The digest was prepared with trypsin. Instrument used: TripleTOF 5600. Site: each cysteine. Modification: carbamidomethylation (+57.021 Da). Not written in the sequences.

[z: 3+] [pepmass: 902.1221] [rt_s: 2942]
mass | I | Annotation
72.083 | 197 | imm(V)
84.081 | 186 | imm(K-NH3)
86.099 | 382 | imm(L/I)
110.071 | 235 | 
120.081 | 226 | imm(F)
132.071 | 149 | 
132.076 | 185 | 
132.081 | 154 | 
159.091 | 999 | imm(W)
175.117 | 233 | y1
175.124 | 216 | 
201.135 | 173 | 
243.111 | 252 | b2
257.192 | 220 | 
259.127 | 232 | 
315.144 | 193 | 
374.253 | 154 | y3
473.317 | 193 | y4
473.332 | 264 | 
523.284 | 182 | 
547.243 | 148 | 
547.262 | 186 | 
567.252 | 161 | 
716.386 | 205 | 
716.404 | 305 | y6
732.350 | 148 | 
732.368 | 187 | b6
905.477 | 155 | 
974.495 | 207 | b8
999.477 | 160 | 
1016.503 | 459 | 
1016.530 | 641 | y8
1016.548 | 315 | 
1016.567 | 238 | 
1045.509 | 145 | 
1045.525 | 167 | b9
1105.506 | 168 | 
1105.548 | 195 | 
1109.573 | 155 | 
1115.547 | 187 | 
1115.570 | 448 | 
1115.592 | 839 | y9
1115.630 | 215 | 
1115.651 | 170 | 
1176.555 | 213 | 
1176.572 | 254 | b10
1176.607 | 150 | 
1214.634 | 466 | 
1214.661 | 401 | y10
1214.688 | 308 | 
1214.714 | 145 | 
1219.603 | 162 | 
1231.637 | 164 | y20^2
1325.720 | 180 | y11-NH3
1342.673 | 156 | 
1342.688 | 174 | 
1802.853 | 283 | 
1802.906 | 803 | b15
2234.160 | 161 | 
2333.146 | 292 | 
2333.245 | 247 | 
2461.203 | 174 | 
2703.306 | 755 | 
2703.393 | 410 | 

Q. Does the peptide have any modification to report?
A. No modifications to list.

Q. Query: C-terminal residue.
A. Arginine, symbol R.

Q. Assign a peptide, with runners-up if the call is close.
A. NQKVDFIEAMWQVVNWQDVAKR [high]

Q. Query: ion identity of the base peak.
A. The peak at m/z 159.091 belongs to imm(W), i.e. the immonium ion of tryptophan.

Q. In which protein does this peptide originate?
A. Superoxide dismutase (SGL43_01606, A0ABM9GUY5), residues 177 to 198; it is shared, with other genes numbering 1.

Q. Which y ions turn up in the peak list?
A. y1, y3, y4, y6, y8, y9, y10 and y20.

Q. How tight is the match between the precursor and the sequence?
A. The computed m/z is 902.1270; the error is therefore -5.4 ppm.